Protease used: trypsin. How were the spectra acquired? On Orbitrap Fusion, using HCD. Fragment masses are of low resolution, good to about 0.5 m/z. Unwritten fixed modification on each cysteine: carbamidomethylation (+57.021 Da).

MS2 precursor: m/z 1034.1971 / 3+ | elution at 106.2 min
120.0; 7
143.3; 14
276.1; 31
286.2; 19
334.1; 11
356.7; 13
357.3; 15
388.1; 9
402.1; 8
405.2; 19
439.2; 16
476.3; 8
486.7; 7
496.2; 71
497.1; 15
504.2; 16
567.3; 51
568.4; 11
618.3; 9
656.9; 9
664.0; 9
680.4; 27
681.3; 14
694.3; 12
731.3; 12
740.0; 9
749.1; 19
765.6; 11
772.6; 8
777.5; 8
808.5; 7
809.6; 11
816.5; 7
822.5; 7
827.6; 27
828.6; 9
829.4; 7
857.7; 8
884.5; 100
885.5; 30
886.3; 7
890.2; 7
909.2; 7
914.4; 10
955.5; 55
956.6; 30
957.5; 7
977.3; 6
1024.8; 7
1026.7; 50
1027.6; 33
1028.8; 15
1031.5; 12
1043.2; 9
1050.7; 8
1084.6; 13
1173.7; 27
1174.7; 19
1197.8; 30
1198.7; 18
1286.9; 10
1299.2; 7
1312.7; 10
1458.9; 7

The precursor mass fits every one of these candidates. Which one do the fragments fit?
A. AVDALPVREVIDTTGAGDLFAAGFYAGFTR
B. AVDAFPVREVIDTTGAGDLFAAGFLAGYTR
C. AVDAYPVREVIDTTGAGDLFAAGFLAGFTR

Option: B; peptide: AVDAFPVREVIDTTGAGDLFAAGFLAGYTR. Number of matched b and y ions: 7 for A, 21 for B and 7 for C.

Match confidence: 99%
Fragment annotation: 120.0 is imm. F, 143.3 is a2+, 276.1 is y2+, 286.2 is b3+, 357.3 is b4+, 439.2 is y3+, 476.3 is a5+, 496.2 is y4+, 497.1 is y4+ isotope, 504.2 is b5+, 567.3 is y5+, 568.4 is y5+ isotope, 656.9 is b12++, 680.4 is y6+, 681.3 is y6+ isotope, 765.6 is y15++, 777.5 is b15-H2O++, 809.6 is y7-H2O+, 827.6 is y7+, 828.6 is y7+ isotope, 884.5 is y8+, 885.5 is y8+ isotope, 955.5 is y9+, 956.6 is y9+ isotope, 1026.7 is y10+, 1027.6 is y10+ isotope, 1084.6 is b10+, 1173.7 is y11+, 1174.7 is y11+ isotope, 1197.8 is b11+, 1198.7 is b11+ isotope, 1286.9 is y12+, 1299.2 is y25++, 1312.7 is b12+, 1458.9 is y14+